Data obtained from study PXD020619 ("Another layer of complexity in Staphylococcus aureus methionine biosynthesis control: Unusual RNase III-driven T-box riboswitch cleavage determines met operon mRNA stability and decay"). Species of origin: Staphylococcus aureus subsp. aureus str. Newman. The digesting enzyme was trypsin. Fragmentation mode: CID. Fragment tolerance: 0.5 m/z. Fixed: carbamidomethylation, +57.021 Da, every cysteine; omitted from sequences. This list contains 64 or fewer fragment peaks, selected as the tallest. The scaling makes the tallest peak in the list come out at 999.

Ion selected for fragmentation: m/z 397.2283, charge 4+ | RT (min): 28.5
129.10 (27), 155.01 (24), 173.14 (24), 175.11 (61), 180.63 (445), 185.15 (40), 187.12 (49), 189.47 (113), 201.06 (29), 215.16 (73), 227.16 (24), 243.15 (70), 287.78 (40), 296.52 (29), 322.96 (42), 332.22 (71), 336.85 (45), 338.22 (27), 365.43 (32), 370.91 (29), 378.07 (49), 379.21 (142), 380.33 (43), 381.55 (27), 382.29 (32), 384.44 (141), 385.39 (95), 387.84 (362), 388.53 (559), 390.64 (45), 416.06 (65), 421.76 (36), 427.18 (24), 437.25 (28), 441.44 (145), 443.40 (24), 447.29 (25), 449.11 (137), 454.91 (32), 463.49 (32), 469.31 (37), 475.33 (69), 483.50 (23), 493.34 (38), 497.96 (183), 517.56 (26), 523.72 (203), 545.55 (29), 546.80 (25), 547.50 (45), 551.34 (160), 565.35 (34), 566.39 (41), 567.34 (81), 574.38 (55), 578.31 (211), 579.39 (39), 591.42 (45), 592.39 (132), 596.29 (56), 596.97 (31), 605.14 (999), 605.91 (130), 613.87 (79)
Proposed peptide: QLVNHGHILVDGKR
Reliability: firm, 99%
Competing matches: -
Modified residues: none; Molecular formula: C69H116N24O19; Error: -0.5 ppm; Matched intensity: 36%; Bonds covered: 5 of 13; Organism: Staphylococcus aureus
Matched peaks:
175.11  y1
180.63  y3^2+
441.44  b8-H2O^2+
449.11  y12^3+
475.33  y4
497.96  y9^2+ or b9-H2O^2+
592.39  b5
605.14  b11-H2O^2+